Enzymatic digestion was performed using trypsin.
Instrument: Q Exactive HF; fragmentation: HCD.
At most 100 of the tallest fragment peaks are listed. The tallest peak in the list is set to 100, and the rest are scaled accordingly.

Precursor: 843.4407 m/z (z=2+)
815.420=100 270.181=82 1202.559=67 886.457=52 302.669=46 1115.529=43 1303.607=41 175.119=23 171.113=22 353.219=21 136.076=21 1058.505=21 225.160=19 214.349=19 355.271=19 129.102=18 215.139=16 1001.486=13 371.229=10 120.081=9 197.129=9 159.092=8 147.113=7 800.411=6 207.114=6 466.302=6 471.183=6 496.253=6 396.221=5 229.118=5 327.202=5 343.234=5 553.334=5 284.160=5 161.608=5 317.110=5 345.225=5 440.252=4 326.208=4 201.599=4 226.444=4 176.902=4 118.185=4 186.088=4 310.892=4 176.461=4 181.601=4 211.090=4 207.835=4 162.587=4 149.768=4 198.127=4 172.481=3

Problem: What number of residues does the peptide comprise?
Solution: The peptide is 18 residues long.

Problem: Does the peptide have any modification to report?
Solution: No, nothing to report.

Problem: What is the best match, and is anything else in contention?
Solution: IGVLTSGGDAPGMNAAVR
Reliability: almost certain, 99%
Alternative assignments: none found

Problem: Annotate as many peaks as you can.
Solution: 175.119: y1; 345.225: y3; 815.420: y8; 886.457: y9; 1001.486: y10; 1058.505: y11; 1115.529: y12; 1202.559: y13; 1303.607: y14; 171.113: b2; 270.181: b3; 800.411: b9; 466.302: b5-H2O; 553.334: b6-H2O; 186.088: int NA; 197.129: int LT-H2O; 215.139: int LT; 317.110: int SGGD; 371.229: int GVLT

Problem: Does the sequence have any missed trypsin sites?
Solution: Zero.

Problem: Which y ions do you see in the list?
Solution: y1, y3, y8, y9, y10, y11, y12, y13 and y14.

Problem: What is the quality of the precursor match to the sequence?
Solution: We calculate m/z 843.4356, so the error is +6.0 ppm.